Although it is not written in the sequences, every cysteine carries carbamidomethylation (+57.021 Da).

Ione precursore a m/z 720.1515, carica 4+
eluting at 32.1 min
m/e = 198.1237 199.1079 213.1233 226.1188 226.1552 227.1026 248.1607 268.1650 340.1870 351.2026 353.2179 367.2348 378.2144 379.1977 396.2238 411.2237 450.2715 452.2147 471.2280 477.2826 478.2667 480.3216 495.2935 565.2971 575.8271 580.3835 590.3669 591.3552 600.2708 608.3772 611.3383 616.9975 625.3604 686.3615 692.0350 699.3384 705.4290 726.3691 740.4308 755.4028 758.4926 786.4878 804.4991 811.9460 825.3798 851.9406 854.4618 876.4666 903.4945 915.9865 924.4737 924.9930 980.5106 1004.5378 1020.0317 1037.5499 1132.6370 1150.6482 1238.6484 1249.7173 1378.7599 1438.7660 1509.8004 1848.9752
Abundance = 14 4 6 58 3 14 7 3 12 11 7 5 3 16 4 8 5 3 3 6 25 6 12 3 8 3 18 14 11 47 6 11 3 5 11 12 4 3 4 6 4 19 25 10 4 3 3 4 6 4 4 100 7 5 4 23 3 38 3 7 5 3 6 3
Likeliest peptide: QPAVVLPVPQPEIMEVPKAKDTVYTK
Assignment confidence: 0.99
Alternative assignments: nothing close
PTMs: none
Calculated monoisotopic mass: 2876.5722 Da
Precursor mass error: +1.6 ppm
Share of listed intensity explained: 89%
Source protein: Beta-casein (CSN2, P05814)
Residues: 86-111
Stretches of unproven order: Q1-P2, A3-V4, P9-Q10, P17-A19, T22-V23, T25-K26
Assignments:
m/z 198.1237: a2
m/z 199.1079: internal PE-CO
m/z 226.1188: b2
m/z 226.1552: internal PK
m/z 227.1026: internal PE
m/z 248.1607: y2
m/z 268.1650: internal PAV
m/z 340.1870: internal PEI
m/z 367.2348: internal PAVV
m/z 378.2144: b4-H2O
m/z 379.1977: b4-NH3
m/z 396.2238: b4
m/z 411.2237: y3
m/z 452.2147: internal PQPE
m/z 471.2280: internal PEIM
m/z 477.2826: b5-H2O
m/z 478.2667: b5-NH3
m/z 480.3216: internal PAVVL
m/z 495.2935: b5
m/z 565.2971: internal PQPEI
m/z 575.8271: y10++
m/z 580.3835: a6
m/z 590.3669: b6-H2O
m/z 591.3552: b6-NH3
m/z 600.2708: internal PEIME
m/z 608.3772: b6
m/z 611.3383: y5
m/z 616.9975: y16+++
m/z 625.3604: y11++
m/z 692.0350: y18+++
m/z 699.3384: internal PEIMEV
m/z 705.4290: b7
m/z 726.3691: y6
m/z 755.4028: y13++
m/z 786.4878: b8-H2O
m/z 804.4991: b8
m/z 811.9460: y14++
m/z 854.4618: y7
m/z 876.4666: y15++
m/z 915.9865: y16-H2O++
m/z 924.9930: y16++
m/z 980.5106: y17-NH3++
m/z 1037.5499: y18++
m/z 1132.6370: y10-H2O
m/z 1150.6482: y10
m/z 1249.7173: y11
m/z 1378.7599: y12
m/z 1509.8004: y13
m/z 1848.9752: y16

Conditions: The sample originates from Homo sapiens. Experimental condition: material: breast milk. Fragmentation used: HCD.